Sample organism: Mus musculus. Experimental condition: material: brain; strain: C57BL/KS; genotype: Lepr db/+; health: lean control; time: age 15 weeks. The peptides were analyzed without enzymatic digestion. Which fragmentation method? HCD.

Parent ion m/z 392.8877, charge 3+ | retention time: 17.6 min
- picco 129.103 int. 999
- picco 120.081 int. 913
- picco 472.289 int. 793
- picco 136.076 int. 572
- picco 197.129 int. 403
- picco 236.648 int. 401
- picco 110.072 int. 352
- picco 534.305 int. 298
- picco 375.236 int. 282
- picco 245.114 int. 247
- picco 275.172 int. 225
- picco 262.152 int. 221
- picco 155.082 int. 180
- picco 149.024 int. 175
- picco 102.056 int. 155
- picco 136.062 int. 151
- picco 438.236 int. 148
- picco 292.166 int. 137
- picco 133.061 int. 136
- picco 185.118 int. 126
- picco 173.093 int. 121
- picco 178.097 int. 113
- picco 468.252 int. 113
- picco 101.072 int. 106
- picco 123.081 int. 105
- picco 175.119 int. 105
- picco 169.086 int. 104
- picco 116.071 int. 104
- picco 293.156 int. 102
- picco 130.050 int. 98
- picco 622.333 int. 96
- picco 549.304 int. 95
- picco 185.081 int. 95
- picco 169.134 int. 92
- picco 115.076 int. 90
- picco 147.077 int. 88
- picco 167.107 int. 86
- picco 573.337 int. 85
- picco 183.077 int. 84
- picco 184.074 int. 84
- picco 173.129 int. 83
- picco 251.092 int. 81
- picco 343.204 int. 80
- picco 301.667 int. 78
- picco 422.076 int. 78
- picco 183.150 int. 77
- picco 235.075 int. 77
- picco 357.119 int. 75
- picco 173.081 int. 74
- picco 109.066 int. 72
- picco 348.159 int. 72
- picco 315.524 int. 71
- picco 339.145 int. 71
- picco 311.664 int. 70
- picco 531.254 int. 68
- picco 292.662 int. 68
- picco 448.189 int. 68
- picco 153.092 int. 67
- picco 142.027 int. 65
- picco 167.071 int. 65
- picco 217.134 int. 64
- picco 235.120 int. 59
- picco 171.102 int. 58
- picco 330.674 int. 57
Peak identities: y1 at 175.12, y2 at 262.15, y3 at 375.24, y4 at 472.29, y4^2 at 236.65, y5 at 573.34, b2 at 235.08, b3 at 348.16, imm. Q at 101.07
Candidate: M(+15.99)SLKQTPLSR
Match confidence: confident
Other candidates: nothing close
Modifications: oxidation on M1; Calculated monoisotopic mass: 1175.6332 Da; Error: +6.8 ppm; Share of listed intensity explained: 20%; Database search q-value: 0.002; From protein: Clathrin light chain B (Cltb, Q6IRU5); Protein positions: 220-229; Stretches of unproven order: M1-S2, K4-Q5